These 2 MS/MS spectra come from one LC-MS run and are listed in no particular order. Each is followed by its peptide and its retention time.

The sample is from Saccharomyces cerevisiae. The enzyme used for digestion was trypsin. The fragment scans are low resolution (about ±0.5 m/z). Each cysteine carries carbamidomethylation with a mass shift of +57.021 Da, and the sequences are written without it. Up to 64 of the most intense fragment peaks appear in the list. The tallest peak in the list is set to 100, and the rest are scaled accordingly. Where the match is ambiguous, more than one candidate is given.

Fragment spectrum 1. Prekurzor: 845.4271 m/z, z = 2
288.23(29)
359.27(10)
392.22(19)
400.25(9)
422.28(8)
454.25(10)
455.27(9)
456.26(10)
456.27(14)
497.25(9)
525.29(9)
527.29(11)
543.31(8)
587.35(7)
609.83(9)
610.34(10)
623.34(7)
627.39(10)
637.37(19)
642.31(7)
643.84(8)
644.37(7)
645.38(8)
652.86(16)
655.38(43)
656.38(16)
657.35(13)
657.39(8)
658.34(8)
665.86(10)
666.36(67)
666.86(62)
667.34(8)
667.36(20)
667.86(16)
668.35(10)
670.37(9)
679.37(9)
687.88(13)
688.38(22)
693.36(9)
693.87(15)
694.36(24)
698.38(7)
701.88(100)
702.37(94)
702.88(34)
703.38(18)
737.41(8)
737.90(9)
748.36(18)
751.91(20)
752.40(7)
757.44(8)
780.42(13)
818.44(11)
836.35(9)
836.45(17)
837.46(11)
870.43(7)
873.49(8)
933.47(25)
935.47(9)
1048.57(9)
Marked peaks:
m/z 288.23: y3
m/z 359.27: y4
m/z 587.35: y6
m/z 644.37: y7
m/z 757.44: y8
m/z 655.38: b5
m/z 818.44: b6
m/z 933.47: b7
m/z 666.36: b11++
m/z 701.88: b12++
m/z 456.27: y5-NH3
m/z 525.29: b4-NH3
m/z 637.37: b5-H2O
m/z 627.39: a5 or y7-NH3
m/z 836.45: parent-H2O++
m/z 656.38: b5 iso1
Possible peptides:
1) KYYSIYDLGNNAVGL: 0.99
tR = 20.9 min

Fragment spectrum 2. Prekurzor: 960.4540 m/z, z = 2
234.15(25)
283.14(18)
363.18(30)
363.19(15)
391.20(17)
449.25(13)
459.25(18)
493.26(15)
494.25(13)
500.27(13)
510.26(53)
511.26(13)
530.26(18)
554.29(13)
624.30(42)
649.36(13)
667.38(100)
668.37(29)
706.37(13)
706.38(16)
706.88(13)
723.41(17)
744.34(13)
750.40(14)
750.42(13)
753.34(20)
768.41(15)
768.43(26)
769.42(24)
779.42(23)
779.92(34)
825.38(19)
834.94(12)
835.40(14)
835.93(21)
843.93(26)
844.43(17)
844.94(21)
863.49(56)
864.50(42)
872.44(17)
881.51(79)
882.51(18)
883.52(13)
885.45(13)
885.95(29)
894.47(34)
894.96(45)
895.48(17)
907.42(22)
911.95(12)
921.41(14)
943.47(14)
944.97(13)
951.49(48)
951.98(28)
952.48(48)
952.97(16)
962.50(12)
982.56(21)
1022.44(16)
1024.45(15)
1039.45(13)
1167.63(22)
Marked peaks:
m/z 234.15: y2
m/z 363.18: y3
m/z 510.26: y4
m/z 624.30: y5
m/z 753.34: y6
m/z 1039.45: y9
m/z 554.29: b5
m/z 667.38: b6
m/z 768.43: b7
m/z 881.51: b8
m/z 982.56: b9
m/z 1167.63: b11
m/z 894.47: b16++
m/z 493.26: y4-NH3
m/z 921.41: y8-NH3
m/z 1022.44: y9-NH3
m/z 449.25: b4-H2O
m/z 649.36: b6-H2O
m/z 750.40: b7-H2O
m/z 863.49: b8-H2O
m/z 951.49: parent-H2O++
m/z 511.26: y4 iso1
m/z 668.37: b6 iso1
m/z 882.51: b8 iso1
Possible peptides:
1) LHSESLTITNAENFETN: 0.99
tR = 16.0 min